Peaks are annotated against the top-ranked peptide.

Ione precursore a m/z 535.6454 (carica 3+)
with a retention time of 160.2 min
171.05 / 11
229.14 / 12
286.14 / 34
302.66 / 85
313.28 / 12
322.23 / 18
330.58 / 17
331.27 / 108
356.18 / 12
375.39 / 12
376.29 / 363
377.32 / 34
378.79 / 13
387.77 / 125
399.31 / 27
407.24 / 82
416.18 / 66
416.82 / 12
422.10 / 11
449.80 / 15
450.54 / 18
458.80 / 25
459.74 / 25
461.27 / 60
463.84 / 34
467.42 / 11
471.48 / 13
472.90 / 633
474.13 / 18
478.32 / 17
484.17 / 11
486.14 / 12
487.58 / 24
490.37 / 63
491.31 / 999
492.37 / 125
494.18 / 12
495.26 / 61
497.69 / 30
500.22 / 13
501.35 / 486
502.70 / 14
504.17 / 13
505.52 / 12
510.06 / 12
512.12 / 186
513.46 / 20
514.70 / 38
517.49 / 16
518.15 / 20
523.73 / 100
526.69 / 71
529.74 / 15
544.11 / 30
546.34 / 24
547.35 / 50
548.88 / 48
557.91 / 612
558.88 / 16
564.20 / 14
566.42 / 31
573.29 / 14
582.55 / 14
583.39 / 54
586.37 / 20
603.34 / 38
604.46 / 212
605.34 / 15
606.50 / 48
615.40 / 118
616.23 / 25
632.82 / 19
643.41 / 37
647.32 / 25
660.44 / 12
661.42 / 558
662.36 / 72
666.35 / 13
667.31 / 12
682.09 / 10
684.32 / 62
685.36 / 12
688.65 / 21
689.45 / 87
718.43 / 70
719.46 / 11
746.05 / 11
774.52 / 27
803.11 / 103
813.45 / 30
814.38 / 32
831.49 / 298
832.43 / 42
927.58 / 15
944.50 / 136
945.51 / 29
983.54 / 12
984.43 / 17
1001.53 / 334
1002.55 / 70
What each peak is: 302.66: y3(2+), 331.27: y4(2+), 376.29: y1, 377.32: y1 iso1, 387.77: y5(2+), 407.24: b8-H2O(2+), 461.27: y6(2+), 472.90: b9(2+), 491.31: y2, 492.37: y2 iso1, 495.26: b5-NH3, 501.35: b10(2+), 512.12: y7(2+), 547.35: y8(2+), 557.91: b11(2+), 583.39: b6, 604.46: y3, 605.34: y3 iso1, 615.40: b12(2+), 643.41: y4-H2O, 661.42: y4, 662.36: y4 iso1, 684.32: b7, 685.36: b7 iso1, 774.52: y5, 813.45: b8-H2O, 814.38: b8-NH3, 831.49: b8, 832.43: b8 iso1, 944.50: b9, 945.51: b9 iso1, 1001.53: b10, 1002.55: b10 iso1
Peptide candidates:
- QNIGVATFIGLDK(+229.16), 0.99
Mods: a TMT 6/10/11-plex tag on K13
Chemical formula: C70[13C]4H122N17[15N]O21
Calculated monoisotopic mass: 1603.9136 Da
Mass error: +0.5 ppm
Bonds covered: 8 of 12
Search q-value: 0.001
Protein: Structural maintenance of chromosomes protein 4 (SMC4, Q9NTJ3)
Species: Homo sapiens
Precursor neutral mass: 1603.914 Da
Order not shown by the fragments: Q1-V5

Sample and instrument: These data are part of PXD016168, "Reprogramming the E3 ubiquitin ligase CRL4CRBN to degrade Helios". The sample was obtained from Homo sapiens. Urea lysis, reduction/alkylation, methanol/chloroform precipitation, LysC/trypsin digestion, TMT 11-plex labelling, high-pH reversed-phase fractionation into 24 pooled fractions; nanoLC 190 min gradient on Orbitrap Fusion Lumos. Sample details: run type: fraction series; strain: Jurkat; material: cells; health: T-cell acute lymphoblastic leukemia cell line; time: 4 hours; tmt channels: vehicle (DMSO) x3, ALV1 1 µM, ALV2 1 µM; fraction: 7. Cleavage enzyme: trypsin. The fragmentation method was CID, and the measurements were made on Orbitrap Fusion Lumos. Fragment masses are of low resolution, good to about 0.5 m/z.